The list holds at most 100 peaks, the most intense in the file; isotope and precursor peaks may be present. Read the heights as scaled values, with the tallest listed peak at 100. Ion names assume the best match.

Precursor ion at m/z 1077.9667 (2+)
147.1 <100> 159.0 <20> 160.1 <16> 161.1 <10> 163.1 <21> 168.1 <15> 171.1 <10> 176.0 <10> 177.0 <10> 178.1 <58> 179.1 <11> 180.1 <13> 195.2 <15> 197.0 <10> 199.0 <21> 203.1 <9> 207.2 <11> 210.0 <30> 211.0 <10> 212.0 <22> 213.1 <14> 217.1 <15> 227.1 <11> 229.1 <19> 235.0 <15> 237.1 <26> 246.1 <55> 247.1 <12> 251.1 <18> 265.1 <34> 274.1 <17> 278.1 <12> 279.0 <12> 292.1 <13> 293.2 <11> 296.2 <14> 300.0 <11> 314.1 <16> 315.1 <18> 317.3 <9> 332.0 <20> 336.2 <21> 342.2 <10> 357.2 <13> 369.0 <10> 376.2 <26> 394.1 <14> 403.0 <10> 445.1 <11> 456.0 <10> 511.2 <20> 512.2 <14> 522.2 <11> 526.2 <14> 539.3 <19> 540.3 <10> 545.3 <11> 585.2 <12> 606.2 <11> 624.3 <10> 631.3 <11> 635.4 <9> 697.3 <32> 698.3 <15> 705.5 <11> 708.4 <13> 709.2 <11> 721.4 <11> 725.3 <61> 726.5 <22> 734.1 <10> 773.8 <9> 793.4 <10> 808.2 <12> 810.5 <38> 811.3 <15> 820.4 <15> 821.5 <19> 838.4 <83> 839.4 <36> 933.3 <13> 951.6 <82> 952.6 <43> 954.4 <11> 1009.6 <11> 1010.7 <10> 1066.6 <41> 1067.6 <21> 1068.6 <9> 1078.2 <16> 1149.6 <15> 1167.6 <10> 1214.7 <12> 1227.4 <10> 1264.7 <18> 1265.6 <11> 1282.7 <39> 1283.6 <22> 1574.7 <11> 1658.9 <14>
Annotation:
| m/z | ion |
|---|---|
| 147.1 | y1 |
| 159.0 | W immonium |
| 246.1 | y2 |
| 317.3 | y3 |
| 511.2 | a5 |
| 522.2 | b5-17 |
| 539.3 | b5 |
| 697.3 | a6 |
| 708.4 | b6-17 |
| 725.3 | b6 |
| 726.5 | b6 isotope |
| 810.5 | a7 |
| 820.4 | b7-18 |
| 821.5 | b7-17 |
| 838.4 | b7 |
| 839.4 | b7 isotope |
| 951.6 | b8 |
| 952.6 | b8 isotope |
| 1066.6 | b9 |
| 1067.6 | b9 isotope |
| 1149.6 | b10-18 |
| 1167.6 | b10 |
| 1264.7 | b11-18 |
| 1282.7 | b11 |
| 1283.6 | b11 isotope |
| 1574.7 | b13 |
Possible peptides:
* GNDDHWIIDTDYETYAVQ [99%]
Measured neutral mass: 2153.919 Da

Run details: Protein digestion was performed with trypsin. The experiment used HCD for fragmentation. Fragment m/z values are accurate only to about 0.5.